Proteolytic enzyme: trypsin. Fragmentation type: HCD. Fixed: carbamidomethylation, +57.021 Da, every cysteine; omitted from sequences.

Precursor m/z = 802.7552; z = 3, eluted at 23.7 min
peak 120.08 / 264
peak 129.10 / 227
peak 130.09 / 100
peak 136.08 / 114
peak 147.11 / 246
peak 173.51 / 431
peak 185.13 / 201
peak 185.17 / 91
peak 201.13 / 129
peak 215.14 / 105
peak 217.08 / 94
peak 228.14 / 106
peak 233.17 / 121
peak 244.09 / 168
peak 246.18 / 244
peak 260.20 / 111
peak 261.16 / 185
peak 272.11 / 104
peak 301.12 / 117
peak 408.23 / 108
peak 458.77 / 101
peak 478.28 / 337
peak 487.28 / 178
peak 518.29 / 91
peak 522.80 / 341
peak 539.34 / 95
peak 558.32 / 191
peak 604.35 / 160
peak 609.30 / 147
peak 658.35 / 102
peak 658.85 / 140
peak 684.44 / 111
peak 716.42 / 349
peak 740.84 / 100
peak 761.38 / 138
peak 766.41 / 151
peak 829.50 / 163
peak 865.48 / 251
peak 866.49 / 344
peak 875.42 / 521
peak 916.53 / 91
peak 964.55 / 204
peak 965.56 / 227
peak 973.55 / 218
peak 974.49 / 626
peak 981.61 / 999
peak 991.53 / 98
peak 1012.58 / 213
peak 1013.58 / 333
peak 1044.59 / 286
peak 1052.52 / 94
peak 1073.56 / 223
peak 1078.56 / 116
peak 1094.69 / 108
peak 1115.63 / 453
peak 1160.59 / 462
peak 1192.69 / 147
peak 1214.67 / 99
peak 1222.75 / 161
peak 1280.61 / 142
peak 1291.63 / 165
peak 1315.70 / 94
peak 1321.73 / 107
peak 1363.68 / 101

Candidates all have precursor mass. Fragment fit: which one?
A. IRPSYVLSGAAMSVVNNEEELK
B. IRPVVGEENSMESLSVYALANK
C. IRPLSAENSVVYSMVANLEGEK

A
Compare the matched b and y ions: 19 for A, 3 for B and 1 for C.

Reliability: 0.99
Labelled peaks: y1-H2O = 129.10, y1-NH3 = 130.09, imm(Y) = 136.08, y1 = 147.11, int. LS = 201.13, int. NE = 244.09, y2 = 260.20, b8²⁺ = 458.77, b9-H2O²⁺ = 478.28, b9²⁺ = 487.28, y4 = 518.29, b10²⁺ = 522.80, b11²⁺ = 558.32, b13-H2O²⁺ = 658.35, b13-H2O²⁺ iso1 = 658.85, b6 = 716.42, y6 = 761.38, b7 = 829.50, y7 = 875.42, b8 = 916.53, b9 = 973.55, y8 = 974.49, b10 = 1044.59, y9 = 1073.56, b11 = 1115.63, y10 = 1160.59, y11 = 1291.63, b13-H2O = 1315.70